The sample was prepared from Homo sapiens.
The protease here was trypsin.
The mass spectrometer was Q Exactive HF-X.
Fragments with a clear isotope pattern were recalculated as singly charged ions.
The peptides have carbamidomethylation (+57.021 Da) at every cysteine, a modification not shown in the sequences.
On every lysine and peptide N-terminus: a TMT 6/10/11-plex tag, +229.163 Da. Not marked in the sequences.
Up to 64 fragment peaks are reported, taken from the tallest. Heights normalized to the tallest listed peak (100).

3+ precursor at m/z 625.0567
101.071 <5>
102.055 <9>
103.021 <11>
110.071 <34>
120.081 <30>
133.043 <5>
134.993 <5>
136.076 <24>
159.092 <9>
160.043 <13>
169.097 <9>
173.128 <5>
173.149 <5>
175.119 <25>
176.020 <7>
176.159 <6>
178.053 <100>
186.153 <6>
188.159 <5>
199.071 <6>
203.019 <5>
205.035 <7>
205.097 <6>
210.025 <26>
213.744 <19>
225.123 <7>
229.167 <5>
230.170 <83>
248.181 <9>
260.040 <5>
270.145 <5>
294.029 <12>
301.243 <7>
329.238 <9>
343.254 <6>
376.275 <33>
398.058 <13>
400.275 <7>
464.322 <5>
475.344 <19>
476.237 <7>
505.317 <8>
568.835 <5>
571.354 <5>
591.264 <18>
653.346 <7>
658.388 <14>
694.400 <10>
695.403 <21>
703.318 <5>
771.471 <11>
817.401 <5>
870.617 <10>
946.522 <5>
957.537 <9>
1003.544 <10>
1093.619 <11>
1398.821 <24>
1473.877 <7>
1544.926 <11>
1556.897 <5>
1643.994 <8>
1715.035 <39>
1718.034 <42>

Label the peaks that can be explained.
376.28 y1 +K; 475.34 y2 +V; 946.52 y6; 1003.54 y7 +G; 1473.88 y9 +LK; 1544.93 y10 +A; 329.24 b1 +V; 400.28 b2 +A; 870.62 b4 +LK; 464.32 b5 2+ +G; 1398.82 b9; 301.24 a1; 101.07 immonium Q; 230.17 intact tag

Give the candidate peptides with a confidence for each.
VALKGPQMDVK [near certain, 99%]

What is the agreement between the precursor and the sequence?
The error is +0.4 ppm relative to the theoretical m/z of 625.0565.

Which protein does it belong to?
Protein AHNAK2 (AHNAK2, Q8IVF2), residues 1754 to 1764.